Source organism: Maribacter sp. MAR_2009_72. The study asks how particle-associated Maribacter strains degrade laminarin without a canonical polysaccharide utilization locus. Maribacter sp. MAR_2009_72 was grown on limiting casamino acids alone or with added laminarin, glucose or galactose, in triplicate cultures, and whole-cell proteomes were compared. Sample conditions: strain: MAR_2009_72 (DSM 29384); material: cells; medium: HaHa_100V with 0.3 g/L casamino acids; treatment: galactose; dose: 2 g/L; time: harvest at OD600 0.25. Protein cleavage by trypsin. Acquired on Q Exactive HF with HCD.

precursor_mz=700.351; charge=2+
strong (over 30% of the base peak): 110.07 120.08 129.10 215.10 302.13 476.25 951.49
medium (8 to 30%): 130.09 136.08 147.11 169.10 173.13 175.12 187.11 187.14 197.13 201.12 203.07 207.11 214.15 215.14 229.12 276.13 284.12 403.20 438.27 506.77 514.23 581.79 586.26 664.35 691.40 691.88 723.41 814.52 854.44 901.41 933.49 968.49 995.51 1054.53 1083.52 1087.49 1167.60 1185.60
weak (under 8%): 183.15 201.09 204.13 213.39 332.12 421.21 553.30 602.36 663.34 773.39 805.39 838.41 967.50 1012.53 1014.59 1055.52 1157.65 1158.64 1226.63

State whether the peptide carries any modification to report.
Modifications to report: none.

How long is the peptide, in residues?
Peptide length = 12 residues.

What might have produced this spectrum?
VDSFPMGIDYKK
Match confidence: 0.99

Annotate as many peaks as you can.
120.08: immonium F
129.10: y(1)-H2O+
130.09: y(1)-NH3+
136.08: immonium Y
147.11: y(1)+
187.11: a(2)+
201.12: int. ID-CO
203.07: int. DS
215.10: b(2)+
229.12: int. ID
284.12: b(3)-H2O+
302.13: b(3)+
438.27: y(3)+
476.25: y(8)++
514.23: int. PMGID
553.30: y(4)+
723.41: y(6)+
854.44: y(7)+
933.49: y(8)-H2O+
951.49: y(8)+
1185.60: y(10)+

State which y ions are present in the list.
y1, y3, y4, y6, y7, y8 and y10.

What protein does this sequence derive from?
Trehalose 6-phosphate synthase/phosphatase (SAMN05192545_1026, A0ABY0U859, Maribacter dokdonensis), residues 231 to 242; the same sequence is also encoded elsewhere (other genes: 3).